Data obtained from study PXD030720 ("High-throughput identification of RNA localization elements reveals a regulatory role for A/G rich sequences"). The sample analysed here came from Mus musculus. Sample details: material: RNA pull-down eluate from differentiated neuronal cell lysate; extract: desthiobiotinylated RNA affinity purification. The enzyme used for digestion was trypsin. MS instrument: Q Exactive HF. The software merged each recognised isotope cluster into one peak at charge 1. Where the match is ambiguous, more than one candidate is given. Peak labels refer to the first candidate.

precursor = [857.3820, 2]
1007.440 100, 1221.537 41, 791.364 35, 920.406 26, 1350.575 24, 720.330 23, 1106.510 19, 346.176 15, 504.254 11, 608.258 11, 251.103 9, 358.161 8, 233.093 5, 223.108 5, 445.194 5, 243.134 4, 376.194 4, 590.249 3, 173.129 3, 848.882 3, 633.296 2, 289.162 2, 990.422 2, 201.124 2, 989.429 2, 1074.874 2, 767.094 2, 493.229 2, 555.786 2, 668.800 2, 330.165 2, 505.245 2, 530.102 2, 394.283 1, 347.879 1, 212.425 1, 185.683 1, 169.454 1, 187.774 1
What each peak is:
| m/z | ion |
|---|---|
| 173.13 | SL-CO internal |
| 201.12 | SL internal |
| 223.11 | a2 |
| 233.09 | b2-H2O |
| 243.13 | LE internal |
| 251.10 | b2 |
| 289.16 | y2 |
| 330.17 | SLE internal |
| 346.18 | b3-H2O |
| 358.16 | LED internal |
| 376.19 | y3 |
| 445.19 | SLED internal |
| 493.23 | b4 |
| 504.25 | y4 |
| 590.25 | b5-H2O |
| 608.26 | b5 |
| 633.30 | y5 |
| 720.33 | y6 |
| 791.36 | y7 |
| 920.41 | y8 |
| 989.43 | y9-H2O |
| 990.42 | y9-NH3 |
| 1007.44 | y9 |
| 1106.51 | y10 |
| 1221.54 | y11 |
| 1350.58 | y12 |
Rank 1: YSLEDVSEASEQSNR, probability 99%
Mass error: +0.3 ppm
Intensity explained: 95%
Cleavages seen: 12 of 14
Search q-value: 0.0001
Protein match: U5 small nuclear ribonucleoprotein TSSC4 (Tssc4, Q9JHE7)
Position in protein: 162-176
Protein's organism: Mus musculus
Neutral mass: 1712.749 Da